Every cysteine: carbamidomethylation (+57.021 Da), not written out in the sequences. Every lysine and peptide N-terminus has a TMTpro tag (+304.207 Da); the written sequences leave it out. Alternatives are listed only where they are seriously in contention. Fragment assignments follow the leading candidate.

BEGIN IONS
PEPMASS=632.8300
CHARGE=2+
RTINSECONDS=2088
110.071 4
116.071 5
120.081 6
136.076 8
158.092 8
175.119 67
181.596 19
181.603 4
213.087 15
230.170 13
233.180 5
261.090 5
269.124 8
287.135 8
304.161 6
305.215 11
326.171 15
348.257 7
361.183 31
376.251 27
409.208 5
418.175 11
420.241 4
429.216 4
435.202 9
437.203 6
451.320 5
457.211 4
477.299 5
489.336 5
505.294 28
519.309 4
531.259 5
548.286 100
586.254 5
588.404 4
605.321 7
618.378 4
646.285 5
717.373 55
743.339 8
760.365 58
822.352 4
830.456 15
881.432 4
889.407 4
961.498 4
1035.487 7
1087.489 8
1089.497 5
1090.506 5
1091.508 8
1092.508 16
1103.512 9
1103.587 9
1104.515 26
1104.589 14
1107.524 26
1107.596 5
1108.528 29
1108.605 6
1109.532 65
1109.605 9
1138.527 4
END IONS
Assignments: 175.119 = y1 | 304.161 = y2 | 435.202 = y3 | 548.286 = y4 | 760.365 = y6 | 889.407 = y7 | 376.251 = b1 | 505.294 = b2 | 717.373 = b4 | 830.456 = b5 | 961.498 = b6 | 158.092 = y1-NH3 | 287.135 = y2-NH3 | 418.175 = y3-NH3 | 531.259 = y4-NH3 | 646.285 = y5-NH3 | 743.339 = y6-NH3 | 348.257 = a1 | 477.299 = a2 | 213.087 = internal PD | 261.090 = internal ME | 326.171 = internal PDI | 457.211 = internal PDIM | 586.254 = internal PDIME | 305.215 = cleaved tag
Assignment: AEPDIMER
Reliability: 99%
Mass error: +0.1 ppm
Explained intensity: 54%
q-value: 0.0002
Protein: Peroxisomal sarcosine oxidase (Pipox, Q9D826)
Location: 311-318
Measured neutral mass: 1263.645 Da
Residues the ladder does not order: P3-D4

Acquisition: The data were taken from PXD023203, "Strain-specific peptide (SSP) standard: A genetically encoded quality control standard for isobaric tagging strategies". The sample analysed here came from Mus musculus. The digest was prepared with trypsin. Data were collected with HCD fragmentation on Orbitrap Eclipse.